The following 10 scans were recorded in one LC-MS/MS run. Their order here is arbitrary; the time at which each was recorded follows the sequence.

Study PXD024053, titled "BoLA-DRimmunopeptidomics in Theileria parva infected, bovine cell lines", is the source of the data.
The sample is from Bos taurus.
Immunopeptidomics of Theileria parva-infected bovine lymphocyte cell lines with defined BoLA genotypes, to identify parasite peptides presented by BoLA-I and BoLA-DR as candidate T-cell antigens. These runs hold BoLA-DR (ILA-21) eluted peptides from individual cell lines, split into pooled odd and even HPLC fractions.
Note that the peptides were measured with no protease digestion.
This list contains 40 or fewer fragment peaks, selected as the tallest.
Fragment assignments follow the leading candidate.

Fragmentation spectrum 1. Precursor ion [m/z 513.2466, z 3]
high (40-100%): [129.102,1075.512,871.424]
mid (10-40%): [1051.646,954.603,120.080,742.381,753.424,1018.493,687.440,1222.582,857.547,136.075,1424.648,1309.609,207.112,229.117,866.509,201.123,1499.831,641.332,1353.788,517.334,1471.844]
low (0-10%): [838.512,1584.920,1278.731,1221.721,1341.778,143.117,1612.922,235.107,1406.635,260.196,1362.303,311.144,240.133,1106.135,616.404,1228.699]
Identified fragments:
1075.512 → y9
871.424 → y7
120.080 → immonium F
742.381 → y6
1018.493 → y8
1222.582 → y10
1424.648 → y12
1309.609 → y11
207.112 → SF-CO internal
229.117 → b2
201.123 → a2
641.332 → y5
235.107 → SF internal
1406.635 → y12-H2O
Match: IDSFGFETDLRTH, probability 99%
Retention time: 53.8 min

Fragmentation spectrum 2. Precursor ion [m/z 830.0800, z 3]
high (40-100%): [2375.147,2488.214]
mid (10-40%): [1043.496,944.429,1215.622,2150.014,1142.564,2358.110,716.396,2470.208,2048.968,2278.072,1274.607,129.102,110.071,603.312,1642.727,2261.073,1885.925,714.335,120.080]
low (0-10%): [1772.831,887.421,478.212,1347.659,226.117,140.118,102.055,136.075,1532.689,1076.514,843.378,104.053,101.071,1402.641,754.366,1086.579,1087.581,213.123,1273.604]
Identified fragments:
2375.147 → y20
2488.214 → p
1043.496 → y9
944.429 → y8
1215.622 → b10
2150.014 → y18
1142.564 → y10
2358.110 → y20-NH3
716.396 → b6
2048.968 → y17
2278.072 → y19
110.071 → immonium H
603.312 → b5
1642.727 → y14-NH3
2261.073 → y19-NH3
1885.925 → y16
714.335 → y6
1772.831 → y15
478.212 → y4
226.117 → PQ internal
102.055 → immonium E
136.075 → immonium Y
843.378 → y7
104.053 → immonium M
101.071 → immonium Q
1402.641 → y12
1086.579 → b9
1087.581 → b9 iso1
1273.604 → y11
Match: LPQTYIIQEEMVVTEHVSDKE, probability 99%
Retention time: 62.8 min

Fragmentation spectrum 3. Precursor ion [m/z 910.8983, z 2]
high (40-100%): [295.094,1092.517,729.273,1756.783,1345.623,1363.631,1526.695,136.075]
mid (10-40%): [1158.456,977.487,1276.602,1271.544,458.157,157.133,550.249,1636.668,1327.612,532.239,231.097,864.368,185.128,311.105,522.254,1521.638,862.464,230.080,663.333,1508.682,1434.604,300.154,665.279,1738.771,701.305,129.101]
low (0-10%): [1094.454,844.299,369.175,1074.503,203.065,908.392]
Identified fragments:
295.094 → y2
1092.517 → b10
729.273 → y6
1345.623 → b13-H2O
1363.631 → b13
1526.695 → b14
136.075 → immonium Y
1158.456 → y10
977.487 → b9
1276.602 → b12
1271.544 → y11
458.157 → y3
157.133 → a2
550.249 → b5
1636.668 → y14
532.239 → b5-H2O
231.097 → y2-CH4SO
185.128 → b2
311.105 → YM(ox) internal
522.254 → a5
1521.638 → y13
862.464 → b8
663.333 → b6
1508.682 → b14-H2O
1434.604 → y12
300.154 → b3
665.279 → y6-CH4SO
1094.454 → y10-CH4SO
844.299 → y7
369.175 → b4-H2O
1074.503 → b10-H2O
203.065 → DS internal
Match: AIDSYIKADDPSSYM(ox)E, probability 99%
Retention time: 50.9 min

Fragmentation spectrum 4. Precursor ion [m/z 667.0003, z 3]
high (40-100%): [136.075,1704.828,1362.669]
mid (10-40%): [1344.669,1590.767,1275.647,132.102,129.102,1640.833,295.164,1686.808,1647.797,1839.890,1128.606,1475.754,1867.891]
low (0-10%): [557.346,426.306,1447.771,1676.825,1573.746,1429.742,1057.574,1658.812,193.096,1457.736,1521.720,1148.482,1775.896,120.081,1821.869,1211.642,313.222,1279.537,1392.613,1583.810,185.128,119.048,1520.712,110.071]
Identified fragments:
136.075 → immonium Y
1704.828 → b17
1362.669 → b13
1344.669 → b13-H2O
1590.767 → b15
1275.647 → b12
132.102 → y1
1640.833 → b17-CH4SO
295.164 → y2
1686.808 → b17-H2O
1647.797 → b16
1839.890 → a18
1128.606 → b11
1475.754 → b14
1867.891 → b18
557.346 → b5
426.306 → b4
1676.825 → a17
1573.746 → b15-NH3
1057.574 → b10
1457.736 → b14-H2O
1211.642 → b12-CH4SO
313.222 → b3
1583.810 → b16-CH4SO
185.128 → b2
Match: IAKIMKGEADAM(ox)SLDGGYL, probability 99%
Retention time: 49.3 min

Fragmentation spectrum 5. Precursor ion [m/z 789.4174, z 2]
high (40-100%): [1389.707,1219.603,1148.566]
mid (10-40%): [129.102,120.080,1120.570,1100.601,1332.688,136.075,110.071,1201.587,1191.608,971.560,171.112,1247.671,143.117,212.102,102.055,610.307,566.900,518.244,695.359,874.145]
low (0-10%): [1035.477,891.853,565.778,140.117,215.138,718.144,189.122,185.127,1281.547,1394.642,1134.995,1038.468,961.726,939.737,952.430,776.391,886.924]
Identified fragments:
1389.707 → b14
1219.603 → b12
1148.566 → b11
120.080 → immonium F
1120.570 → a11
1100.601 → y11
1332.688 → b13
1201.587 → b12-H2O
1191.608 → a12
971.560 → y10
171.112 → y2-H2O
1247.671 → y12
212.102 → b3-H2O
102.055 → immonium E
610.307 → b12++
518.244 → b10++
695.359 → b14++
1035.477 → b10
565.778 → b11-H2O++
189.122 → y2
185.127 → LA internal
Match: ASATFESARNLALGIG, probability 99%
Retention time: 59.2 min

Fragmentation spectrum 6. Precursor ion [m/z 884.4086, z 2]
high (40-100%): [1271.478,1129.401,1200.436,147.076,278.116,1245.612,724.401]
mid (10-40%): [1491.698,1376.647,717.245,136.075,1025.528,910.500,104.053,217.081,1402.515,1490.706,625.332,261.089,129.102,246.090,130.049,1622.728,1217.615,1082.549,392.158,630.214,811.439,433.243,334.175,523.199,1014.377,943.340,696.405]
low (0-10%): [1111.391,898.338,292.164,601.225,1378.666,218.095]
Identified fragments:
147.076 → y1
278.116 → y2
1245.612 → b11
724.401 → b6
1376.647 → b12
136.075 → immonium Y
1025.528 → b9
910.500 → b8
104.053 → immonium M
1490.706 → b13
625.332 → b5
261.089 → y2-NH3
246.090 → MN internal
130.049 → y1-NH3
1217.615 → a11
1082.549 → b10
392.158 → y3
811.439 → b7
433.243 → GYLV internal
334.175 → GYL internal
523.199 → y4
696.405 → a6
292.164 → b2
218.095 → MN-CO internal
Match: YKGYLVSVDGYMNMQ, probability 99%
Apparently also in the isolation window: DDDHFSPEADAAMSEM, 2+, precursor 884.33. Ions: b5 630.214, b6 717.245, b8 943.340, b9 1014.377, b10 1129.401, b11 1200.436, b12 1271.478, b13 1402.515
Retention time: 61.5 min

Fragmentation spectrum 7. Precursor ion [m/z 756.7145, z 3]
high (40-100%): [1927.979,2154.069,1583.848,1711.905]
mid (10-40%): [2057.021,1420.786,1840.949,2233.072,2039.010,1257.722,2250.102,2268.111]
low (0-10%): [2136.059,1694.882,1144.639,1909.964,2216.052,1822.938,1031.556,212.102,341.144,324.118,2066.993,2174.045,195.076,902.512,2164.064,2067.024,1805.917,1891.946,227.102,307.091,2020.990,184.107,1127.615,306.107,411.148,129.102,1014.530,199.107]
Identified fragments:
1927.979 → y16
2154.069 → y18
1583.848 → y13
1711.905 → y14
2057.021 → y17
1420.786 → y12
1840.949 → y15
2039.010 → y17-H2O
1257.722 → y11
2268.111 → p
2136.059 → y18-H2O
1694.882 → y14-NH3
1144.639 → y10
1909.964 → y16-H2O
1822.938 → y15-H2O
1031.556 → y9
212.102 → b2
341.144 → b3
324.118 → b3-NH3
195.076 → b2-NH3
902.512 → y8
227.102 → PE internal
184.107 → a2
1127.615 → y10-NH3
411.148 → b4-NH3
1014.530 → y9-NH3
199.107 → PE-CO internal
Match: NPESEQYYIIEVNARLSRS, probability 99%
Retention time: 55.8 min

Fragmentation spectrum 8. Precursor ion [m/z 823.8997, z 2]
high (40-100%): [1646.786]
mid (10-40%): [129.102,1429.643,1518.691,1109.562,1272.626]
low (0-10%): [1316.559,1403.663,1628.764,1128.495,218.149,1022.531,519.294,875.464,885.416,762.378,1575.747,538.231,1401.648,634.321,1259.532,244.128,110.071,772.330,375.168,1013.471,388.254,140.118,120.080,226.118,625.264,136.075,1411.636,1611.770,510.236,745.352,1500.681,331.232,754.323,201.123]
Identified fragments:
1646.786 → p
1429.643 → b12
1518.691 → y13
1109.562 → y10
1272.626 → y11
1316.559 → b11
1403.663 → y12
1128.495 → b9
218.149 → y2
1022.531 → y9
519.294 → y5
875.464 → y8
885.416 → b7
762.378 → y7
538.231 → b4
1401.648 → a12
634.321 → y6
1259.532 → b10
244.128 → b2
772.330 → b6
375.168 → b3
1013.471 → b8
388.254 → y4
120.080 → immonium F
226.118 → b2-H2O
625.264 → b5
136.075 → immonium Y
1411.636 → b12-H2O
510.236 → a4
745.352 → y7-NH3
1500.681 → y13-H2O
331.232 → y3
754.323 → b6-H2O
201.123 → y2-NH3
Match: KDMYSFLQDMGLKA, probability 99%
Retention time: 68.3 min

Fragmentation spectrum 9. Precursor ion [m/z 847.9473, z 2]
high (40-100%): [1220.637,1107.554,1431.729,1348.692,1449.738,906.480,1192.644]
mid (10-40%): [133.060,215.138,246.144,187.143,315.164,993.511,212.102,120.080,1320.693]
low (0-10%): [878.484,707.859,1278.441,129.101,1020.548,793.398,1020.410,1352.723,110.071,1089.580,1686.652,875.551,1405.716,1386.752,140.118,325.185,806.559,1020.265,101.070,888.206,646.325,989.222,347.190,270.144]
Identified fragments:
1220.637 → b11
1107.554 → b10
1431.729 → b13-H2O
1348.692 → b12
1449.738 → b13
906.480 → b8
1192.644 → a11
133.060 → y1
215.138 → TL internal
246.144 → y2
187.143 → TL-CO internal
315.164 → LSN internal
993.511 → b9
120.080 → immonium F
1320.693 → a12
878.484 → a8
793.398 → b7
1352.723 → y11
101.070 → immonium Q
646.325 → b6
347.190 → y3
Match: ADGVFRFLSNLQTLN, probability 99%
Retention time: 79.1 min

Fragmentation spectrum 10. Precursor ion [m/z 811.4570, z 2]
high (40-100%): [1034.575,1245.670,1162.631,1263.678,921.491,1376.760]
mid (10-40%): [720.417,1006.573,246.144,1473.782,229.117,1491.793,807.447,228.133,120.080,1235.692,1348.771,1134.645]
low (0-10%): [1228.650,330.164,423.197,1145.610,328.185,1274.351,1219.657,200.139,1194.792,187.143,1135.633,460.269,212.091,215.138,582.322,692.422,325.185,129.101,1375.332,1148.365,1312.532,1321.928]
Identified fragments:
1034.575 → b9
1245.670 → b11-H2O
1162.631 → b10
1263.678 → b11
921.491 → b8
1376.760 → b12
720.417 → b6
1006.573 → a9
246.144 → y2
1473.782 → b13-NH3
229.117 → y2-NH3
807.447 → b7
228.133 → y2-H2O
120.080 → immonium F
1348.771 → a12
1145.610 → b10-NH3
187.143 → TL-CO internal
460.269 → b4
215.138 → TL internal
692.422 → a6
129.101 → a2
Match: GVFRFLSNLQTLNL, probability 99%
Retention time: 79.6 min